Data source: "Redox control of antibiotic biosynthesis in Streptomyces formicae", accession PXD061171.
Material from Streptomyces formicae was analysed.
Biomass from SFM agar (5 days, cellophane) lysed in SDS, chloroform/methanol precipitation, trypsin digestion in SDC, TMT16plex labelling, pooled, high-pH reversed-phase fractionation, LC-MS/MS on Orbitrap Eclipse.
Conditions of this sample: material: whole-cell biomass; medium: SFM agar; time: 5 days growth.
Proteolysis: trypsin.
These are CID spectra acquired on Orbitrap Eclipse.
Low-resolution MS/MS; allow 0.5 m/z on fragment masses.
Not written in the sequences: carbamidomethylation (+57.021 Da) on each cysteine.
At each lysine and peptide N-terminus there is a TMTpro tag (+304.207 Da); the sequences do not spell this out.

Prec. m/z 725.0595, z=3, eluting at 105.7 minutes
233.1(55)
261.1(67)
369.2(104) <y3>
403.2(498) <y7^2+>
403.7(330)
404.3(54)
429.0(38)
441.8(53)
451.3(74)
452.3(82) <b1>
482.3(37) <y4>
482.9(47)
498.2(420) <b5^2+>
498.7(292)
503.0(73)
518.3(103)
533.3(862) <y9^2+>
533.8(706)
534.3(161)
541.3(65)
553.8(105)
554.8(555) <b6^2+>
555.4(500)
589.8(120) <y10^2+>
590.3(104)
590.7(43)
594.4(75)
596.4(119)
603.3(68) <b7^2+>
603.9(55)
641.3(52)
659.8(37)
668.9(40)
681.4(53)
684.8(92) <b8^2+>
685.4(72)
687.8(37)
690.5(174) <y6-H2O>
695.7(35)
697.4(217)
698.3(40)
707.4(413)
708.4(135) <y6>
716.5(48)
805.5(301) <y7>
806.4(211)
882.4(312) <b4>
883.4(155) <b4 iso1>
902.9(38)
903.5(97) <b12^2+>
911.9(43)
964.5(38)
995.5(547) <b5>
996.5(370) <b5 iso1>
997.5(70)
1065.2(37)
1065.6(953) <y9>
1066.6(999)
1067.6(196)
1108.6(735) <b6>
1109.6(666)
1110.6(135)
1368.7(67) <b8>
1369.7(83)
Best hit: FWDELLPYPPELPPR - firm
Formula: C100[13C]7H154N20[15N]2O26 | Monoisotopic mass: 2172.1580 Da | Bond coverage: 9 of 14 | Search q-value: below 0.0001 | Protein match: Putative serine protease (KY5_1493, A0A291Q463) | Organism: Streptomyces formicae | Neutral mass: 2172.157 Da